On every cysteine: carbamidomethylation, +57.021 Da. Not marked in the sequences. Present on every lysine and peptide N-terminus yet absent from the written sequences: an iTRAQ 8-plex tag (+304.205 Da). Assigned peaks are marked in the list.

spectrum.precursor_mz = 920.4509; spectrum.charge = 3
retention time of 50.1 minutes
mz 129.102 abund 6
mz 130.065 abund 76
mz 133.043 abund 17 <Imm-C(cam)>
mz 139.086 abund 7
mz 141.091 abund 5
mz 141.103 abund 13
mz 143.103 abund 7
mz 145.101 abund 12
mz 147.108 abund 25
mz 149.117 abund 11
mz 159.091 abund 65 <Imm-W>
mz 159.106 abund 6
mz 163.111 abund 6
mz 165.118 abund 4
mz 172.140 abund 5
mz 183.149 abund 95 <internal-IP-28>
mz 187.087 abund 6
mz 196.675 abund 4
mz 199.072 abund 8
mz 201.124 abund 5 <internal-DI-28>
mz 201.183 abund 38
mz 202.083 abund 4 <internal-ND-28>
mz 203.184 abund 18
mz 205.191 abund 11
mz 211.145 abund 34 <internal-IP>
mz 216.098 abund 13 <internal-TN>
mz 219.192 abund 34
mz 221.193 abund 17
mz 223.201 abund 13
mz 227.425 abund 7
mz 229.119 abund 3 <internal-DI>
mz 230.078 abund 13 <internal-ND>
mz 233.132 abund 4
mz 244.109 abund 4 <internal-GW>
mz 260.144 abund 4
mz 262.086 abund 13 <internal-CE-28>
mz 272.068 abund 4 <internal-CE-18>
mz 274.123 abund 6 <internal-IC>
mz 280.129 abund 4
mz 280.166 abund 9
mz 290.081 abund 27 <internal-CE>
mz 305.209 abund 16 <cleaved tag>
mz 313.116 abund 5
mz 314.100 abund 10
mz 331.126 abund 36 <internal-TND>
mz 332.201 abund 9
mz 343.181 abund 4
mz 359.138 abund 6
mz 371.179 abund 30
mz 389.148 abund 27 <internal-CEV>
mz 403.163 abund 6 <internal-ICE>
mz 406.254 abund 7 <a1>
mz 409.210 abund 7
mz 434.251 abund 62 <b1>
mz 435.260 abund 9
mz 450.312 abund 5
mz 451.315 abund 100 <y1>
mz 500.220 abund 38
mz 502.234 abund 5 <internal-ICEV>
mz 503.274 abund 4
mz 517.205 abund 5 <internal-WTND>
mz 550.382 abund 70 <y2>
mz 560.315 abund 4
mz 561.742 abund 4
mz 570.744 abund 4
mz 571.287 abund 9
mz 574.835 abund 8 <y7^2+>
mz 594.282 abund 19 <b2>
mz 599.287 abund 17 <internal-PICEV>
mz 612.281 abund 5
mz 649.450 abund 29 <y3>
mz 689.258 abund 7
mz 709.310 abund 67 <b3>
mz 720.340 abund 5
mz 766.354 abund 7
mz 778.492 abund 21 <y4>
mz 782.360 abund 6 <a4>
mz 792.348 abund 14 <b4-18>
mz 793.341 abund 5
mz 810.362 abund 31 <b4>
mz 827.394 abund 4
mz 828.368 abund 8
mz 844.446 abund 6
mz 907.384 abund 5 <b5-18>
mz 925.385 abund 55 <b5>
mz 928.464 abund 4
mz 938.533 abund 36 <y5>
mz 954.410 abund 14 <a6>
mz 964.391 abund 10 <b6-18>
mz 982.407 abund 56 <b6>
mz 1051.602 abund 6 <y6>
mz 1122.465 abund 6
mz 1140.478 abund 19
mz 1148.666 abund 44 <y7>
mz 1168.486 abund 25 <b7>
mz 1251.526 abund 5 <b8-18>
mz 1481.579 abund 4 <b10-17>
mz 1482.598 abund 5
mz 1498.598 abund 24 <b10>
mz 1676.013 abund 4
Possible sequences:
- ECDTN(deam)GWTNDIPICEVVK (prob. 99%)
Calculated monoisotopic mass: 2758.3403 Da
Matched intensity: 66%
Protein match: Complement factor H (CFH, A0A452FF76)
Taxon: Capra hircus
Observed mass: 2758.331 Da

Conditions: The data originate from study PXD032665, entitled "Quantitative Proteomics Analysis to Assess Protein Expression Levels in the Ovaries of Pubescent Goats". Organism of origin: Capra hircus. Recorded for this sample: strain: Anhui white goat; material: ovary; itraq mix: prepubertal and pubertal ovaries. Proteins were proteolysed with trypsin. The instrument in this experiment was Q Exactive HF.